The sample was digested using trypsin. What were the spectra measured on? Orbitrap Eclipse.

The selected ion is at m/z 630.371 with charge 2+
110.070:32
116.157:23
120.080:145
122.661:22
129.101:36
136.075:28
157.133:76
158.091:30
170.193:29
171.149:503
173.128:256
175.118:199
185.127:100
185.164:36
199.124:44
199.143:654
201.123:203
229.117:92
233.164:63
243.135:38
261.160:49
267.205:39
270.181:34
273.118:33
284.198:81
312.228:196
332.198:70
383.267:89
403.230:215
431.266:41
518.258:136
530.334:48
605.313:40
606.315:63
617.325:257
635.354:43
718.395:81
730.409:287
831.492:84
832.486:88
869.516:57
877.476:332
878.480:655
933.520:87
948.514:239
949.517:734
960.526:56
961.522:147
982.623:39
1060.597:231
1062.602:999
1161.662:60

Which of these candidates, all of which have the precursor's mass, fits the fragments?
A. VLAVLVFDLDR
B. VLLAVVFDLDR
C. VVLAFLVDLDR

C, which is VVLAFLVDLDR. b and y ions with a match: 6 for A, 3 for B and 11 for C.

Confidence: high
Marked peaks: y(1) at 175.12 | y(3) at 403.23 | y(4) at 518.26 | y(5) at 617.33 | y(6) at 730.41 | y(7) at 877.48 | y(8) at 948.51 | b(2) at 199.14 | b(3) at 312.23 | b(4) at 383.27 | b(5) at 530.33 | y(1)-NH3 at 158.09 | y(2)-NH3 at 273.12 | a(2) at 171.15 | LA-CO internal at 157.13 | LA internal at 185.13 | DL-CO internal at 201.12 | DL internal at 229.12 | FL-CO internal at 233.16 | FL internal at 261.16 | VLA internal at 284.20 | LAF internal at 332.20 | VLAF internal at 431.27 | imm(F) at 120.08